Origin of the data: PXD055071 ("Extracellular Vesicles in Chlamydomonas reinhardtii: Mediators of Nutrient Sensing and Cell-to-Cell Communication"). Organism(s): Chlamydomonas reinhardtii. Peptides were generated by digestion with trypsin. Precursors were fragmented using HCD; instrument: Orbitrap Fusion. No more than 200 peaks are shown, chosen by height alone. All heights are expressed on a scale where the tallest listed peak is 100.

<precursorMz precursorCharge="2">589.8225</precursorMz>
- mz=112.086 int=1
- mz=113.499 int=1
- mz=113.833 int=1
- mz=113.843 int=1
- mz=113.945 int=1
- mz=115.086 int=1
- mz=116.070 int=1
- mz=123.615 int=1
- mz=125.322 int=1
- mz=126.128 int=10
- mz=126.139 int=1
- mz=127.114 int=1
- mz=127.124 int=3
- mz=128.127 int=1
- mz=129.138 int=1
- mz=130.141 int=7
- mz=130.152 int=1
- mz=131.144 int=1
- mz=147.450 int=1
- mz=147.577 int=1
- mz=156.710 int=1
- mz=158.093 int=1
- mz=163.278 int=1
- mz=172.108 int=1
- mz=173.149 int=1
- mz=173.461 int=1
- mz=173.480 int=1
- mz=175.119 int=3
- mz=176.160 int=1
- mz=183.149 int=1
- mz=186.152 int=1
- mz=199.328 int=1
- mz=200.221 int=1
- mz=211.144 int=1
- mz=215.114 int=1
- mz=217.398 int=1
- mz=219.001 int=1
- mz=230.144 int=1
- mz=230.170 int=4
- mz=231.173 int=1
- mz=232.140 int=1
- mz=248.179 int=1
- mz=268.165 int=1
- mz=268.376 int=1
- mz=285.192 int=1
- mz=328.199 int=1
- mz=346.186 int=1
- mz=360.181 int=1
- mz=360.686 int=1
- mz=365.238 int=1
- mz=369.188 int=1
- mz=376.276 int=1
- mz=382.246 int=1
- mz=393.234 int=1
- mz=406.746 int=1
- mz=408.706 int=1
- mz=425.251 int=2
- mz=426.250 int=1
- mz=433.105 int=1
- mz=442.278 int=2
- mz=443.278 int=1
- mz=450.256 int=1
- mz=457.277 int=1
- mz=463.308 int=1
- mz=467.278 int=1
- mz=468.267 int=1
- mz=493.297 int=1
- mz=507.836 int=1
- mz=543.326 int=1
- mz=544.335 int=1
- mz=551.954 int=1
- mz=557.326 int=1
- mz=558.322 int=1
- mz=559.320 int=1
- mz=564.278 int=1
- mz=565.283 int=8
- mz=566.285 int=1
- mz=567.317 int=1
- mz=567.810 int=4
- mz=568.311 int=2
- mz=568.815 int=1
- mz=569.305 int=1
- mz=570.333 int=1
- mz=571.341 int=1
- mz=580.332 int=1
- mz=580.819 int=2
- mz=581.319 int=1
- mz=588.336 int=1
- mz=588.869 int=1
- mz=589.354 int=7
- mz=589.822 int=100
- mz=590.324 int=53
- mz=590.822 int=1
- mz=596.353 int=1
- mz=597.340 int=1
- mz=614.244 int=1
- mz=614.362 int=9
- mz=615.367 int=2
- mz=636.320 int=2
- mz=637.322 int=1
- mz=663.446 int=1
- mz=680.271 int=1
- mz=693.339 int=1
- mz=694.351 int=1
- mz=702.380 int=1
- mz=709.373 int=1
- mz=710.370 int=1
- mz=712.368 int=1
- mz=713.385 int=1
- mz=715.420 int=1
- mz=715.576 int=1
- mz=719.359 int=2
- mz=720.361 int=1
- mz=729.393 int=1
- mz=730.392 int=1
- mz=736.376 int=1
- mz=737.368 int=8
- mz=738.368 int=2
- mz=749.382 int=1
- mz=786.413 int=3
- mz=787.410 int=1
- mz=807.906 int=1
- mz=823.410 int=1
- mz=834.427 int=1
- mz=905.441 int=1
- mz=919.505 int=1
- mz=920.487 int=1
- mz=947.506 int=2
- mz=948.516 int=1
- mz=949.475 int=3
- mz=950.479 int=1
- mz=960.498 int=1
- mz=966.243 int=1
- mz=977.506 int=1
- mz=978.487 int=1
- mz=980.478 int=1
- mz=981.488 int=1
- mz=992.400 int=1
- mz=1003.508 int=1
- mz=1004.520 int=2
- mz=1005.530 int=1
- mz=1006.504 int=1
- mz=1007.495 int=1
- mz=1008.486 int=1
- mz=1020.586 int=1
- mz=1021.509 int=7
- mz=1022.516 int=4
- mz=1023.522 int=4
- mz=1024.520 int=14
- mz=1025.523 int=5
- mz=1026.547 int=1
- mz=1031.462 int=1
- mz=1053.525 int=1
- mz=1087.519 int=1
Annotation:
* 175.119 = y1 +R
* 232.140 = y2 +G
* 442.278 = y4 +PL
* 543.326 = y5 +T
* 614.362 = y6 +A
* 729.393 = y7 +D
* 786.413 = y8 +G
* 393.234 = b1 +[TMT6plex]-Y
* 450.256 = b2 +G
* 565.283 = b3 +D
* 636.320 = b4 +A
* 737.368 = b5 +T
* 834.427 = b6 +P
* 947.506 = b7 +L
* 1004.520 = b8 +G
* 158.093 = y1-NH3
* 215.114 = y2-NH3
* 328.199 = y3-NH3
* 425.251 = y4-NH3
* 596.353 = y6-H2O
* 597.340 = y6-NH3
* 712.368 = y7-NH3
* 719.359 = b5-H2O
* 365.238 = a1
* 709.373 = a5
* 919.505 = a7
* 580.819 = p-H2O^2
* 589.822 = p^2
* 183.149 = internal PL-CO
* 211.144 = internal PL
* 268.165 = internal PLG
* 112.086 = R-NH3 immonium
* 230.170 = intact tag
* 126.128 = reporter ion
* 127.124 = reporter ion
* 128.127 = reporter ion
* 129.138 = reporter ion
* 130.141 = reporter ion
* 131.144 = reporter ion
* 231.173 = intact tag 13C
* 426.250 = y4-NH3 13C
* 443.278 = y4 13C
* 566.285 = b3 13C
* 581.319 = p-H2O^2 13C
* 590.324 = p^2 13C
* 590.822 = p^2 13C2
* 615.367 = y6 13C
* 637.322 = b4 13C
* 720.361 = b5-H2O 13C
* 730.392 = y7 13C
* 738.368 = b5 13C
* 787.410 = y8 13C
* 948.516 = b7 13C
* 1005.530 = b8 13C
Candidate peptides:
  [TMT6plex]-YGDATPLGR 99%
Precursor error: +0.9 ppm | Share of listed intensity explained: 77% | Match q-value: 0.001 | Protein: Peptidyl-prolyl cis-trans isomerase (CHLRE_13g588100v5, A8HUU9) | Position in protein: 45-53 | Taxon: Chlamydomonas reinhardtii